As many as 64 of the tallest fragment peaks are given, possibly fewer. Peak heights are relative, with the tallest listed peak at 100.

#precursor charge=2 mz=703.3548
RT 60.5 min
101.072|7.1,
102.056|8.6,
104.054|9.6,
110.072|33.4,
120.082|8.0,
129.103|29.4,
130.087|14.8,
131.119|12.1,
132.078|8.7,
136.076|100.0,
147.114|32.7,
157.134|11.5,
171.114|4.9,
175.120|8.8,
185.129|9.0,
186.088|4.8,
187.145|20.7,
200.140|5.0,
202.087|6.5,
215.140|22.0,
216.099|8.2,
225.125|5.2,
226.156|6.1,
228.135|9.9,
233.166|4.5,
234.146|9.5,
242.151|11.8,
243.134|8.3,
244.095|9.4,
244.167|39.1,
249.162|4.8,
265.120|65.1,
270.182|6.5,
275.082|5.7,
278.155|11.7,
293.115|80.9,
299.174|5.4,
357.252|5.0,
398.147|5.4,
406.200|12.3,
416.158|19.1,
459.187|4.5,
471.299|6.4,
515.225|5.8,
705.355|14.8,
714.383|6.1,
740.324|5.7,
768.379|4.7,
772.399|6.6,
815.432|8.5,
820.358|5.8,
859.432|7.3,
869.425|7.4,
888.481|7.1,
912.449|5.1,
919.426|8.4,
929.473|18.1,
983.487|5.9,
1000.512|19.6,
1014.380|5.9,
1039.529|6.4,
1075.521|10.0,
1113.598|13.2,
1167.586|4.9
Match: YELANTNENLPK [0.99]
Mods: none | Chemical formula: C61H96N16O22 | Theoretical neutral mass: 1404.6885 Da | Error: +4.6 ppm | Explained intensity: 66% | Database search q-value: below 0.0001 | From protein: Uncharacterized protein (CAALFM_C102650WA, A0A1D8PCU5) | Protein positions: 161-172 | Organism: Candida albicans | Order not shown by the fragments: Y1-E2, N7-E8
Assignments: 147.11 -> y1, 244.17 -> y2, 357.25 -> y3, 471.30 -> y4, 714.38 -> y6, 815.43 -> y7, 929.47 -> y8, 1000.51 -> y9, 1113.60 -> y10, 293.12 -> b2, 406.20 -> b3, 129.10 -> y1-H2O, 130.09 -> y1-NH3, 226.16 -> y2-H2O, 912.45 -> y8-NH3, 983.49 -> y9-NH3, 265.12 -> a2, 157.13 -> internal LA-CO, 185.13 -> internal LA, 186.09 -> internal AN, 200.14 -> internal NL-CO, 215.14 -> internal EL-CO, 216.10 -> internal NT, 225.13 -> internal EL-H2O, 228.14 -> internal NL, 243.13 -> internal EL, 244.10 -> internal NE, 299.17 -> internal LAN, 459.19 -> internal NTNE, 102.06 -> imm(E), 136.08 -> imm(Y)

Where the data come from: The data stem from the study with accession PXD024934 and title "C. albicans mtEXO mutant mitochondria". The biological source of the sample is Candida albicans. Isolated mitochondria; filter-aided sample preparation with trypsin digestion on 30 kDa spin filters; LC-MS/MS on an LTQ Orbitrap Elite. The proteins had been digested by trypsin. Measured on LTQ Orbitrap Elite (HCD).